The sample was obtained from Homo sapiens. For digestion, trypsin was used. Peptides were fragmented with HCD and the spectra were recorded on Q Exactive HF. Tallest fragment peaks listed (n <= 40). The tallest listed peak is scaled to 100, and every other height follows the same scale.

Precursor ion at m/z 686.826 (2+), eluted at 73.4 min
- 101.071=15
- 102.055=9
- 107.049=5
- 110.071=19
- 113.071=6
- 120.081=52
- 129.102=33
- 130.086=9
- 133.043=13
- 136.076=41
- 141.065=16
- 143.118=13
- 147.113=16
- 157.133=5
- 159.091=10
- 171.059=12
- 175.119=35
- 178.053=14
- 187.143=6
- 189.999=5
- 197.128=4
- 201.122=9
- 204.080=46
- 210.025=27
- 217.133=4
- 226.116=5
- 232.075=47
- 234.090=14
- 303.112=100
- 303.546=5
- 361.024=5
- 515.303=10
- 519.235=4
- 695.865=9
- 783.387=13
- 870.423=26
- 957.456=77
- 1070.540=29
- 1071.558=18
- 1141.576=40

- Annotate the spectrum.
  120.081 immonium F; 133.043 a1; 159.091 immonium W; 175.119 y1; 201.122 int(LS); 204.080 a2; 232.075 b2; 303.112 b3; 783.387 y6; 870.423 y7; 957.456 y8; 1070.540 y9; 1141.576 y10

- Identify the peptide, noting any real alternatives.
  {"C[Carbamidomethyl]AALSSGAFWFR": 0.99}

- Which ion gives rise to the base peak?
  m/z 303.112, ion b3, the first 3 residues (CAA), charge 1+.